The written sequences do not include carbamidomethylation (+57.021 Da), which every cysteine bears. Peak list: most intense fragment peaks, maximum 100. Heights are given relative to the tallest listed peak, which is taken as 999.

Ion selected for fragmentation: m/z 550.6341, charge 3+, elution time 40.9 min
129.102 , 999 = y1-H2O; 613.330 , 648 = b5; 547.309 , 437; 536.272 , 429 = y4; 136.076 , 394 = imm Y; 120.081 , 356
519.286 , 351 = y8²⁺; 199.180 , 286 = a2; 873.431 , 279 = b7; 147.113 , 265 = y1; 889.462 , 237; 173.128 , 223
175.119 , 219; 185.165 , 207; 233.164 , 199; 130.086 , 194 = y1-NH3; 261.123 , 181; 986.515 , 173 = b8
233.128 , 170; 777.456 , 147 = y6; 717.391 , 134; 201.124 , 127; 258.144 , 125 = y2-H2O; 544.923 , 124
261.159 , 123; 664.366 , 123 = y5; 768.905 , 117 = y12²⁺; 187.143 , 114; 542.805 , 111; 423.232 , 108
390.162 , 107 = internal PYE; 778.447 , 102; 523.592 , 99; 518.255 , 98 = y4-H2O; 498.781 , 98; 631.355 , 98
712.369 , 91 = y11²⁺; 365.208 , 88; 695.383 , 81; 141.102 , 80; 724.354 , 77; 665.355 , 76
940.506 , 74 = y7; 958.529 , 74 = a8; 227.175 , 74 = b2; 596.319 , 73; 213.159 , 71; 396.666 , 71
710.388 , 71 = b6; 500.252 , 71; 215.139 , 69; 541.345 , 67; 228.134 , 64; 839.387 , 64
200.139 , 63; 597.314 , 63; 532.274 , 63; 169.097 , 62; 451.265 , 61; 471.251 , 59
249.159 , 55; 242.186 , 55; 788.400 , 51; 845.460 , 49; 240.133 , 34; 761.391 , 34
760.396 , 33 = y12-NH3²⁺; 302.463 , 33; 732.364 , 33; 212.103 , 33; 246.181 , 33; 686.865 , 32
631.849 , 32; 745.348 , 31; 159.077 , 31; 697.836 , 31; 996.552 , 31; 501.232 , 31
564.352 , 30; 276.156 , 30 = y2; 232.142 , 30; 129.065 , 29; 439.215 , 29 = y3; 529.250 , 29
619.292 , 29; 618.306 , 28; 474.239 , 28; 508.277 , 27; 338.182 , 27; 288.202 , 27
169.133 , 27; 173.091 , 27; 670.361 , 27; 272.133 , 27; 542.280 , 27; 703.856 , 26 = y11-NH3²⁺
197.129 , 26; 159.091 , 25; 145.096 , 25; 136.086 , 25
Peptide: LLDRDPYLKPYEK (99%)
Mods: none; Molecular formula: C77H120N18O22; Calculated monoisotopic mass: 1648.8825 Da; Share of listed intensity explained: 47%; Cleavages seen: 10 of 12; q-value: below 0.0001; Protein: 1,4-alpha-glucan branching enzyme (100118463, A0A7M7H6I2); Species: Nasonia vitripennis

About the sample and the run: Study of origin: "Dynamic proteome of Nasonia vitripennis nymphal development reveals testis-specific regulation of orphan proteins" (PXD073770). The sample material stems from Nasonia vitripennis. Digestion enzyme: trypsin. Instrument for these spectra: Q Exactive HF.